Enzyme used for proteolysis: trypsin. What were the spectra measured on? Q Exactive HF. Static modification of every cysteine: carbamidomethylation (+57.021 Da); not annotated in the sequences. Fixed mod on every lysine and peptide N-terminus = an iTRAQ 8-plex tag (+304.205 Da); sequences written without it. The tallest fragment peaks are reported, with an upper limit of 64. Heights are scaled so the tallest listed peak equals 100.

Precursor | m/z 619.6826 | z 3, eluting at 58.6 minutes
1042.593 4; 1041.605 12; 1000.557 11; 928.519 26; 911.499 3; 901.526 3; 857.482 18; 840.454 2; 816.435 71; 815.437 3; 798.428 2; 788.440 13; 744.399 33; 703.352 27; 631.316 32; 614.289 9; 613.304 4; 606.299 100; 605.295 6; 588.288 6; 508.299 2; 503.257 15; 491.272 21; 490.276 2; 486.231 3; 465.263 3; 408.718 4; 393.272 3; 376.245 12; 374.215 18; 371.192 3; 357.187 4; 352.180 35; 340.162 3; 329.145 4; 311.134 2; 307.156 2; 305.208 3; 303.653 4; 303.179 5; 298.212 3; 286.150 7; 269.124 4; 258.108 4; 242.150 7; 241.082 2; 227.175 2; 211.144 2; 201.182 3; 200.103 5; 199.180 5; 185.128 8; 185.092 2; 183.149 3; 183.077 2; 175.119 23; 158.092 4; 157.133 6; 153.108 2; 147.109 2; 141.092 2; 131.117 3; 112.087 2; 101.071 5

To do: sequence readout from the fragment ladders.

Precursor at m/z 619.6826 and 3+, hence neutral mass 1856.026 Da.

From the C-terminus, the y series, with water plus one proton (19.018) as its origin:
y1 175.119: +156.101 = R
y2 303.179: +128.060 = Q
y3 374.215: +71.036 = A
y4 503.257: +129.042 = E
y5 631.316: +128.059 = Q
y6 744.399: +113.083 = L/I
y7 857.482: +113.083 = L/I
y8 928.519: +71.037 = A
y9 1041.605: +113.086 = L/I
End of the y ladder to MH+: 815.43 = a gap, left open

With a proton (1.007) as the starting point, the b ladder from the N-terminus reads:
b1 376.245: +375.238 = A with the terminal +304.21
b2 491.272: +115.027 = D
b3 606.299: +115.027 = D
b4 703.352: +97.053 = P
b5 816.435: +113.083 = L/I
b7 1000.557: +184.122 = possibly A + L/I (order not shown)

The peptide ADDPLLALLQEAQR is the match, with a theoretical mass of 1856.031 Da. The steps do not tell L from I, so the letters chosen there are not shown by the ladders.

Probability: 99%
Fragment matches:
175.119	y1
303.179	y2
374.215	y3
503.257	y4
631.316	y5
744.399	y6
857.482	y7
928.519	y8
1041.605	y9
376.245	b1
491.272	b2
606.299	b3
703.352	b4
816.435	b5
1000.557	b7
158.092	y1-NH3
286.150	y2-NH3
357.187	y3-NH3
486.231	y4-NH3
613.304	y5-H2O
614.289	y5-NH3
307.156	y5-H2O 2+
840.454	y7-NH3
588.288	b3-H2O
798.428	b5-H2O
788.440	a5
157.133	int. LA-CO
183.149	int. PL-CO
185.128	int. LA
199.180	int. LL-CO
200.103	int. AQ
211.144	int. PL
227.175	int. LL
242.150	int. LQ
258.108	int. QE
298.212	int. LLA
311.134	int. QEA-H2O
329.145	int. QEA
371.192	int. LQE
101.071	imm(Q)
112.087	imm(R-NH3)